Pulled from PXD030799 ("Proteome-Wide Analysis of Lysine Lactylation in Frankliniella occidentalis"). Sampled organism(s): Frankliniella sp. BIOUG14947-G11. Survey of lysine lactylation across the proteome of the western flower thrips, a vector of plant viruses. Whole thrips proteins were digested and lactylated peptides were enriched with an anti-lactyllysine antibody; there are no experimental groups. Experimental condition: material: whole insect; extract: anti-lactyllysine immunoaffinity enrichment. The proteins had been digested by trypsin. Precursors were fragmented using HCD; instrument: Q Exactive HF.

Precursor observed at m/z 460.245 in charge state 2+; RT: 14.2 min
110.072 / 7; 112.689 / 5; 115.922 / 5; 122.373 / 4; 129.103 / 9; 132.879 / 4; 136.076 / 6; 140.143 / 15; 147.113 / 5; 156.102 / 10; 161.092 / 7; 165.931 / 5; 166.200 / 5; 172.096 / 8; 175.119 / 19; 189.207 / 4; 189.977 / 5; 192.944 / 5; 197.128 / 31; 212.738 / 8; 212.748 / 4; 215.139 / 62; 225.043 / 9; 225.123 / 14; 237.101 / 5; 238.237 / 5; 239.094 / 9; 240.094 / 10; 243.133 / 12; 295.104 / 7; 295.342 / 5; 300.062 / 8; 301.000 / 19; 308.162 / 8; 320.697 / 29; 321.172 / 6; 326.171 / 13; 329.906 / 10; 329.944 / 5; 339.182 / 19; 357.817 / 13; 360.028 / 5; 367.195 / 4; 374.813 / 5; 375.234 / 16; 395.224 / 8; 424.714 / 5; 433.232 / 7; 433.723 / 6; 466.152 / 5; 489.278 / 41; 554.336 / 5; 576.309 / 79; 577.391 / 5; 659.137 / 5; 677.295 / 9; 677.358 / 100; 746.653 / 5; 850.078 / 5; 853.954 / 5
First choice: ELTSNK(+72.02)R (confidence 0.75)
Neutral mass: 918.475 Da
Peak annotations: 677.358 is y5, 576.309 is y4, 215.139 is a2, 489.278 is y3, 175.119 is y1, 339.182 is y5^2, 375.234 is y2, 225.123 is b2-18, 326.171 is b3-18, 243.133 is b2